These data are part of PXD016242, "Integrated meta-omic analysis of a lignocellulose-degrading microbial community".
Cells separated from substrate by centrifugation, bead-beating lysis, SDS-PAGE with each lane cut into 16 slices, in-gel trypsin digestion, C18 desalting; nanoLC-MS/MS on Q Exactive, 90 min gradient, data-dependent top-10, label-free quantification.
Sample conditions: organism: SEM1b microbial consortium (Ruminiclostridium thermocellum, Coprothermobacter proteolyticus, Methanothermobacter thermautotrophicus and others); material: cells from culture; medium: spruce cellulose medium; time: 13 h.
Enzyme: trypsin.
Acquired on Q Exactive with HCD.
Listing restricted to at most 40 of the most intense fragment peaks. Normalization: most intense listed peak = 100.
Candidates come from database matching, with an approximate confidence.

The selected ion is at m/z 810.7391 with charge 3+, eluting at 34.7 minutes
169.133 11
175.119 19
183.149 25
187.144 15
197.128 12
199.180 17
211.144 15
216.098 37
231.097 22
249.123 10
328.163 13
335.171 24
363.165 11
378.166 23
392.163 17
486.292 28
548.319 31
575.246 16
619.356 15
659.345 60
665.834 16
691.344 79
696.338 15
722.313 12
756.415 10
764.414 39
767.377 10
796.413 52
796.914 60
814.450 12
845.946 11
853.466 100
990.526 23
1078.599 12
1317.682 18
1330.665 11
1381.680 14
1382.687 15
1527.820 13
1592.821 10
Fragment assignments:
169.133  int. VP-CO
175.119  y1+
183.149  int. PL-CO
197.128  int. VP
211.144  int. PL
216.098  b3+
231.097  int. TE
249.123  int. FT
335.171  a4+
363.165  b4+
378.166  int. FTE
392.163  int. PFM[Oxidation]
548.319  y4+
575.246  b6-H2O+
619.356  y5+
659.345  y11-CH4SO++
691.344  y11++
722.313  b7-H2O+
756.415  y6+
764.414  y13-CH4SO++
796.413  y13++
796.914  y13++ isotope
845.946  y14++
853.466  y7+
990.526  y8+
1317.682  y11-CH4SO+
1381.680  y11+
1382.687  y11+ isotope
1527.820  y13-CH4SO+
Peptide candidates:
1. TGGFTEFVPLPFM[Oxidation]HPHAPIYR	high
Theoretical neutral mass: 2429.1991 Da | Error: -1.5 ppm | Protein's organism: Methanothermobacter thermautotrophicus | Observed mass: 2429.195 Da | Order taken from the database: T1-G3, T5-F7, P9-L10, P11-M13, P18-Y20